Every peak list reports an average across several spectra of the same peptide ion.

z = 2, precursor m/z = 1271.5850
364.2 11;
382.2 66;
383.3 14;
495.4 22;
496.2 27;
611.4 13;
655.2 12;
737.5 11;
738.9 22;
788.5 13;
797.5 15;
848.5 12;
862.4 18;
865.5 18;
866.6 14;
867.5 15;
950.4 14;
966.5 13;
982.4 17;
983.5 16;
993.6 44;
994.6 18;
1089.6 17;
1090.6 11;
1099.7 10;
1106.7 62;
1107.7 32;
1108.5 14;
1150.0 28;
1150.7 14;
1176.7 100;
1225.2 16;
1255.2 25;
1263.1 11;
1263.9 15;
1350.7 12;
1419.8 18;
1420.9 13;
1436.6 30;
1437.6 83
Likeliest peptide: MLHLNQQQLPNGGEGQGEDDAYK (confidence 0.99)
Molecular formula: C106H164N32O39S | Matched intensity: 48% | Backbone bonds with an ion: 10 of 22
Fragment ions:
b3-H2O or y3-NH3 364.2
b3 382.2
b3 isotope 383.3
b4 495.4
y4 496.2
y5 611.4
b6 737.5
y7 797.5
b7-NH3 848.5
b7 865.5
b18++ 966.5
y9 982.4
b8 993.6
b8 isotope 994.6
b9-NH3 1089.6
b9-NH3 isotope 1090.6
b9 1106.7
b9 isotope 1107.7
y14 1436.6

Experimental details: Sample source (organism): Zea mays. Peptide fragmentation: HCD. Fragment tolerance: 0.5 m/z.